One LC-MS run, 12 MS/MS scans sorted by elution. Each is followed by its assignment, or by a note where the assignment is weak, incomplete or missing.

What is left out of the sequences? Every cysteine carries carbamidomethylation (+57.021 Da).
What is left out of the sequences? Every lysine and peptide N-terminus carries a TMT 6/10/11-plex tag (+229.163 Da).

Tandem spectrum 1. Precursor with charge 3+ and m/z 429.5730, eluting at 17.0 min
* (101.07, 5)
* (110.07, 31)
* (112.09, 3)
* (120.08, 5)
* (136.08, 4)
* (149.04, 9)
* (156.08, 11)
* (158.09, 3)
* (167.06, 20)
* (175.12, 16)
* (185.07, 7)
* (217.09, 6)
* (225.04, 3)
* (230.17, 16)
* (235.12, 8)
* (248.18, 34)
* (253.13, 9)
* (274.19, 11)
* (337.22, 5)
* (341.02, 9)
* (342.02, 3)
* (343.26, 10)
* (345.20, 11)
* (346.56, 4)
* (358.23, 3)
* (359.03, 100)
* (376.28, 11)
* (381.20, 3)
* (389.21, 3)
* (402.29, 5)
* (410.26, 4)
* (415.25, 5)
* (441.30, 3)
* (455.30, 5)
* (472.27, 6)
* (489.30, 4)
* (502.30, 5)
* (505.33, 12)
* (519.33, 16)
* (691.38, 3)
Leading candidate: GAGGQGQLDVR
Confidence in the match: 90%
Modifications: only the fixed ones
Protein match: Filamin-C (Flnc, D3ZHA0)
Organism: Rattus norvegicus
Assignments:
- y1, 175.12
- y2, 274.19
- y3, 389.21
- y4, 502.30
- b2, 358.23
- b3, 415.25
- b4, 472.27
- y1-NH3, 158.09
- imm(Q), 101.07
- imm(R-NH3), 112.09
- tag ion, 230.17

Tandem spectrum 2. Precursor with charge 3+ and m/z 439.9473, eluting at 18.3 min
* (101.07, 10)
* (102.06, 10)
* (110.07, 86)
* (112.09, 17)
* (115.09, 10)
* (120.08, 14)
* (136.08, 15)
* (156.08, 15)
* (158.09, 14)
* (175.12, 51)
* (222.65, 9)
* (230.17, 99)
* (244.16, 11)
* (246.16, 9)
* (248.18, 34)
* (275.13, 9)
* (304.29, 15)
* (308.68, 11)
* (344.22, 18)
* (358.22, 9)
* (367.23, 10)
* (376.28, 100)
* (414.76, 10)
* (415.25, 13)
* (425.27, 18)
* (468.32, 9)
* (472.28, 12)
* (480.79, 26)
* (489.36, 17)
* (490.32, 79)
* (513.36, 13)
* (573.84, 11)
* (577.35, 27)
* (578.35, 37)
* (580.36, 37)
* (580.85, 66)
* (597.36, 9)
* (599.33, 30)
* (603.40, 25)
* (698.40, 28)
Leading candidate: RETVINK
Confidence in the match: 85%
Alternatives: RTVENIK, probability 10%
More than one sequence is compatible with the scan.
Modifications: only the fixed ones
Protein match: Cation-independent mannose-6-phosphate receptor (Igf2r, G3V824)
Organism: Rattus norvegicus
Assignments (top candidate):
- y1, 376.28
- y2, 490.32
- y3, 603.40
- b3^2, 308.68
- b4^2, 358.22
- b5^2, 414.76
- b3-NH3, 599.33
- b4-NH3, 698.40
- imm(E), 102.06
- imm(R-NH3), 112.09
- tag ion, 230.17

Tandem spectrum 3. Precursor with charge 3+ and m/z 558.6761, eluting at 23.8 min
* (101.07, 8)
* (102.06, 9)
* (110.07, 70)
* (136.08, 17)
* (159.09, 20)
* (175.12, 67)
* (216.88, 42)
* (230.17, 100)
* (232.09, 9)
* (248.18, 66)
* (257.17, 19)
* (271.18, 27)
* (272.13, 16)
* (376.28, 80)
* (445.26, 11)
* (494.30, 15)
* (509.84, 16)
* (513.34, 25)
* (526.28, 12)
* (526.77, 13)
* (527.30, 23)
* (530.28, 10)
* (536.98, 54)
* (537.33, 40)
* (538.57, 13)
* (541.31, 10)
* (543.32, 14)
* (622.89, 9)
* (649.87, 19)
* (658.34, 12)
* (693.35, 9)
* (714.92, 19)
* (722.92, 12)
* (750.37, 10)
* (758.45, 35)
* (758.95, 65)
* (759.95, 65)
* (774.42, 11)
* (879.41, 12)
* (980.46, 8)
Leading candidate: AEIKGPEDK
Confidence in the match: 90%
Modifications: only the fixed ones
Assignments:
- y1, 376.28
- y5, 774.42
- y7^2, 622.89
- b8^2, 649.87
- imm(E), 102.06
- tag ion, 230.17

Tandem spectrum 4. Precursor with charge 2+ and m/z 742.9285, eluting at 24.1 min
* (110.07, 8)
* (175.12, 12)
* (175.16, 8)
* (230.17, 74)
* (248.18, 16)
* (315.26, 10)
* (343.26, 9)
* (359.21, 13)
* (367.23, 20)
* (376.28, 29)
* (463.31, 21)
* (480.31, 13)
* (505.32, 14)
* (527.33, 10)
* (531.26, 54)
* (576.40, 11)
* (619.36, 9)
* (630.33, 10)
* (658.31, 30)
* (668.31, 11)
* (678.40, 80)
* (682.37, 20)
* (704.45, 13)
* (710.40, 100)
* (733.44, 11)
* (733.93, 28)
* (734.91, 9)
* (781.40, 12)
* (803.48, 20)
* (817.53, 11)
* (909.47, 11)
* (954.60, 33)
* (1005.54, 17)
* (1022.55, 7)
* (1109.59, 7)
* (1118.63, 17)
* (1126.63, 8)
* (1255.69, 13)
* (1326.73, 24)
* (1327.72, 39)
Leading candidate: HLSDAINEK
Confidence in the match: 95%
Modifications: only the fixed ones
Protein match: AFG3 like matrix AAA peptidase subunit 2 (Afg3l2, F1LN92)
Organism: Rattus norvegicus
Assignments:
- y1, 376.28
- y2, 505.32
- y3, 619.36
- y5, 803.48
- y7, 1005.54
- y8, 1118.63
- b1, 367.23
- b2, 480.31
- b4, 682.37
- b8, 1109.59
- precursor-H2O^2, 733.93
- imm(H), 110.07
- tag ion, 230.17
Likely also present: EGDHLQISK, 2+, precursor 742.93. Ions: y2 463.31, b3 531.26, y3 576.40, y4 704.45, b5 781.40, y6 954.60, b7 1022.55

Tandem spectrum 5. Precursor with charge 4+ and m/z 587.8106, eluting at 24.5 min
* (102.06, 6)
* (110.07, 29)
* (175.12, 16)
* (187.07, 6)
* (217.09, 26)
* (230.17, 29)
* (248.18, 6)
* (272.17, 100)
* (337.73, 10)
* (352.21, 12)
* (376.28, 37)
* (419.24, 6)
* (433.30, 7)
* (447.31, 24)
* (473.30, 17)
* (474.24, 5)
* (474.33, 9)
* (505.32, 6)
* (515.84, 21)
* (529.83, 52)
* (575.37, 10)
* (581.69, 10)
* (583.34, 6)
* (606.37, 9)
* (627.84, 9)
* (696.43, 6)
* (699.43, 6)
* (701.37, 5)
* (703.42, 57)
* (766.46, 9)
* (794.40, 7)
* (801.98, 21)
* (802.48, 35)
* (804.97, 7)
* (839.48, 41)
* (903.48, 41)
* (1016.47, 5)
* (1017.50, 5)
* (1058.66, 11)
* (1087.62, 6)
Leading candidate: YKDM(ox)NQFGEGEQAK
Confidence in the match: 90%
Modifications: oxidation on M4
Protein match: Vigilin (Hdlbp, Q9Z1A6)
Organism: Rattus norvegicus
Assignments:
- y1, 376.28
- y2, 447.31
- y3, 575.37
- b6^2, 627.84
- b7^2, 701.37
- b9^2, 794.40
- imm(E), 102.06
- tag ion, 230.17

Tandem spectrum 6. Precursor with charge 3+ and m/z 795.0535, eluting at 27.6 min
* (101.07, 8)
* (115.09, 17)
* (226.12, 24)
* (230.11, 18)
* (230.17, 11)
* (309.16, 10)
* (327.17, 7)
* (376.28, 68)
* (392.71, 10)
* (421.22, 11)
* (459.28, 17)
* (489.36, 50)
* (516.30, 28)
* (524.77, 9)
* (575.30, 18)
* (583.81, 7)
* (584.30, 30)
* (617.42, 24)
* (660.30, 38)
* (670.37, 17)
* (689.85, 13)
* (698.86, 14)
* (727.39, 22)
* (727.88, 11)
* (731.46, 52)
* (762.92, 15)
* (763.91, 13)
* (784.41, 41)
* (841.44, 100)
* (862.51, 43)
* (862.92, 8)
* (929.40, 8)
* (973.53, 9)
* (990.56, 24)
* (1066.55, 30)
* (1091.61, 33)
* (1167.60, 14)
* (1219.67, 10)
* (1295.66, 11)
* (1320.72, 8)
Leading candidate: SSGQSAQLLSHEPGDPPCMR
Confidence in the match: 60%
Assignments:
- y5, 660.30
- y8, 929.40
- b12^2, 727.88
- imm(Q), 101.07
- tag ion, 230.17

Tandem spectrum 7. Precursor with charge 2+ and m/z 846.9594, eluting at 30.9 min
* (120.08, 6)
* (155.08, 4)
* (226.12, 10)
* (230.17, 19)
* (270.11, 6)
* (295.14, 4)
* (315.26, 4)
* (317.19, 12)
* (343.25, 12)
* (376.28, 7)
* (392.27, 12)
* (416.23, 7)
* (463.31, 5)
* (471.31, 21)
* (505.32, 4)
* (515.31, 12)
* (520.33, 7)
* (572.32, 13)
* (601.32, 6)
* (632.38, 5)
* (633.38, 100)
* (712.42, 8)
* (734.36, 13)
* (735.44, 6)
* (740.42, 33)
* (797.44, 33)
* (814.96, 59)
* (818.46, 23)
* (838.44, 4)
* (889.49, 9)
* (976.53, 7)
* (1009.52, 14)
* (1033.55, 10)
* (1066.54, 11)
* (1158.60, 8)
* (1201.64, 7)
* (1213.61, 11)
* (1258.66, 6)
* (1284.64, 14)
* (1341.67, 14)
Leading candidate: IQPQM(ox)DMVEK
Confidence in the match: 85%
Modifications: oxidation on M5
Protein match: protein-ribulosamine 3-kinase (Fn3krp, F7F739)
Organism: Rattus norvegicus
Assignments:
- y1, 376.28
- y2, 505.32
- y4, 735.44
- b1, 343.25
- b2, 471.31
- y8-CH4SO, 1158.60
- a1, 315.26
- precursor-CH4SO^2, 814.96
- precursor-NH3^2, 838.44
- tag ion, 230.17

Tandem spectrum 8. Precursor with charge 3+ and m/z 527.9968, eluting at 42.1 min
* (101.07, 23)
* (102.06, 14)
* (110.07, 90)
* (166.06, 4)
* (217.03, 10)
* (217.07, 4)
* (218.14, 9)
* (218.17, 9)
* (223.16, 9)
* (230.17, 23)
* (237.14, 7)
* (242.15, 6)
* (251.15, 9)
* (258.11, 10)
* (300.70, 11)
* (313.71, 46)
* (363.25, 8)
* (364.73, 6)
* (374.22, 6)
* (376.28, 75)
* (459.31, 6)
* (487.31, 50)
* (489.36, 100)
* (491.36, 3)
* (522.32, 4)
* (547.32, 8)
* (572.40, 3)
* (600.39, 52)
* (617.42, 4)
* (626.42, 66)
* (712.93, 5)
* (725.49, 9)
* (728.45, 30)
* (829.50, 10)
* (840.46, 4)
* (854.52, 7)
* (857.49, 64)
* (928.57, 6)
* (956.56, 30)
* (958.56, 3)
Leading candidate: GSILQEVHLK
Confidence in the match: 99%
Modifications: only the fixed ones
Assignments:
- y1, 376.28
- y2, 489.36
- y3, 626.42
- y3^2, 313.71
- y4, 725.49
- y4^2, 363.25
- y5, 854.52
- b2, 374.22
- b3, 487.31
- b4, 600.39
- b5, 728.45
- b6, 857.49
- b7, 956.56
- b8^2, 547.32
- b6-NH3, 840.46
- a3, 459.31
- a4, 572.40
- a6, 829.50
- a7, 928.57
- precursor-NH3^3, 522.32
- int HL-CO, 223.16
- int VH, 237.14
- int LQ, 242.15
- int HL, 251.15
- int QE, 258.11
- imm(Q), 101.07
- imm(E), 102.06
- imm(H), 110.07
- tag ion, 230.17

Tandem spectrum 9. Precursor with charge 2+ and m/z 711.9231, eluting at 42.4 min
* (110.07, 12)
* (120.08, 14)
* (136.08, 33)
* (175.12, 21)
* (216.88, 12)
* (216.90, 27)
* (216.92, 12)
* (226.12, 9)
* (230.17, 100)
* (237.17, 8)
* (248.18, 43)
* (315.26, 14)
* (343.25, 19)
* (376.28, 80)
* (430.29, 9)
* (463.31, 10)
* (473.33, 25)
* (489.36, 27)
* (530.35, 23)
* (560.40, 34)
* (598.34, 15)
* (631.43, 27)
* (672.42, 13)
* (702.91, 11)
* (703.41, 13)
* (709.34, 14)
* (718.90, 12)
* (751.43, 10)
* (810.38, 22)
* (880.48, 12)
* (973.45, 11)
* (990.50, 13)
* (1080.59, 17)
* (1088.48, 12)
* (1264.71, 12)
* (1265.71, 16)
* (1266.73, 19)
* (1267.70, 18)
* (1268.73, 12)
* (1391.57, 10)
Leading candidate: ISLEFNNK
Confidence in the match: 99%
Modifications: only the fixed ones
Assignments:
- y1, 376.28
- y4, 751.43
- y5, 880.48
- y7, 1080.59
- b1, 343.25
- b2, 430.29
- b4, 672.42
- a1, 315.26
- precursor-H2O^2, 702.91
- precursor-NH3^2, 703.41
- imm(F), 120.08
- tag ion, 230.17
Likely also present: SDGGYTYDTSDLAAIK, 3+, precursor 712.37. Ions: y2 489.36, y3 560.40, y4 631.43, b5 709.34, b6 810.38, b7 973.45, b8 1088.48, b11 1391.57

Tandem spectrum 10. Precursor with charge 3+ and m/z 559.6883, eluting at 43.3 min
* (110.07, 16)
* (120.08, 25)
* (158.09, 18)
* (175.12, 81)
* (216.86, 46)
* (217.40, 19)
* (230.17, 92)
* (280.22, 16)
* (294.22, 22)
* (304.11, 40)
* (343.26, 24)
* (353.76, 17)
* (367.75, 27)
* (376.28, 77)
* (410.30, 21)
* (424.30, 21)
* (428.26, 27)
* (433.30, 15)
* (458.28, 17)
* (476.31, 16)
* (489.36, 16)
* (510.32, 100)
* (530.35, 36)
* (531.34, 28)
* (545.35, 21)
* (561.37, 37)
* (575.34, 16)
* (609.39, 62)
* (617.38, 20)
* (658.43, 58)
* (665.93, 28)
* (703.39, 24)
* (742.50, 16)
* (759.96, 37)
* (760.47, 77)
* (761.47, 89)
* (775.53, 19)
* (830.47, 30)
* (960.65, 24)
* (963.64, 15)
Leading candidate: KFLGDVVLTAR
Confidence in the match: 99%
Modifications: only the fixed ones
Assignments:
- y1, 175.12
- y6, 658.43
- y8, 830.47
- b1^2, 294.22
- b2^2, 367.75
- b3^2, 424.30
- b5^2, 510.32
- b7^2, 609.39
- b8^2, 665.93
- y1-NH3, 158.09
- imm(F), 120.08
- tag ion, 230.17

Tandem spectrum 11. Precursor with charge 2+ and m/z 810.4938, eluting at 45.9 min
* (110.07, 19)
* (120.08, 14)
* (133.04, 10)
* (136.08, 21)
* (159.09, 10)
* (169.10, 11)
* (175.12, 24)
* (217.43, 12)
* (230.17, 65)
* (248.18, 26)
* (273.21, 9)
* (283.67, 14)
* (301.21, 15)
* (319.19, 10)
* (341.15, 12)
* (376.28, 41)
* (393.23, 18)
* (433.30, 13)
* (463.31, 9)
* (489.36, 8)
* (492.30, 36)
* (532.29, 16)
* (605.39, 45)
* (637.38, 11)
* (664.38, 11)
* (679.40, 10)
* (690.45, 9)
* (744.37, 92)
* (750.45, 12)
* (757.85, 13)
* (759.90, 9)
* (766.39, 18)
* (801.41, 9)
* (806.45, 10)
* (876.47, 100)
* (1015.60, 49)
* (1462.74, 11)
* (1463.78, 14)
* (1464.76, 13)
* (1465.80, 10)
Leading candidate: YVIPVESGLGK
Confidence in the match: 99%
Modifications: only the fixed ones
Protein match: Apoptotic protease-activating factor 1 (Apaf1, Q9EPV5)
Organism: Rattus norvegicus
Assignments:
- y1, 376.28
- y2, 433.30
- y8, 1015.60
- b1, 393.23
- b2, 492.30
- b3, 605.39
- imm(Y), 136.08
- tag ion, 230.17

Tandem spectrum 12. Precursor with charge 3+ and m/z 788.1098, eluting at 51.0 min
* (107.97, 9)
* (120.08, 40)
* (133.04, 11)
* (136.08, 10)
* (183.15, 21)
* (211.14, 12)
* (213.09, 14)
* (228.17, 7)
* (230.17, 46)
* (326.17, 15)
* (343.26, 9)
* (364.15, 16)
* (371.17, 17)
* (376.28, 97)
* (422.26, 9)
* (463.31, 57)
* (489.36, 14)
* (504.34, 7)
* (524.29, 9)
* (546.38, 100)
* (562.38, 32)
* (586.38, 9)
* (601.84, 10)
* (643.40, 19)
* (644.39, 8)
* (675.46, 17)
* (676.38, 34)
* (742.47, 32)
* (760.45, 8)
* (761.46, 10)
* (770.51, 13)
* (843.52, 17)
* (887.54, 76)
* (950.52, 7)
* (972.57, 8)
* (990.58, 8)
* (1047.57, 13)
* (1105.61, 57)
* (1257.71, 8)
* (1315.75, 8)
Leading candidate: ITAAGVTFDPLCPDLVSK
Confidence in the match: 99%
Modifications: only the fixed ones
Protein match: Protein-glucosylgalactosylhydroxylysine glucosidase (Pgghg, A6HXL9)
Organism: Rattus norvegicus
Assignments:
- y1, 376.28
- y2, 463.31
- y3, 562.38
- y4, 675.46
- y6, 887.54
- y7, 1047.57
- y7^2, 524.29
- y9, 1257.71
- b1, 343.26
- b4, 586.38
- b5, 643.40
- b6, 742.47
- b7, 843.52
- b8, 990.58
- b9, 1105.61
- b11, 1315.75
- b8-H2O, 972.57
- int PL-CO, 183.15
- int PL, 211.14
- int DP, 213.09
- int DPL, 326.17
- int TFD, 364.15
- int PLC, 371.17
- imm(F), 120.08
- imm(C(cam)), 133.04
- tag ion, 230.17

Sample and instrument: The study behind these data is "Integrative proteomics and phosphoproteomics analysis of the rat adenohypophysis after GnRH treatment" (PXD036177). Sampled organism(s): Rattus norvegicus. Conditions of this sample: material: adenohypophysis; multiplexed conditions: negative control and GnRH (gonadorelin) treated. The digesting enzyme was trypsin. The peptide ions were fragmented by HCD; the mass spectrometer was Q Exactive HF.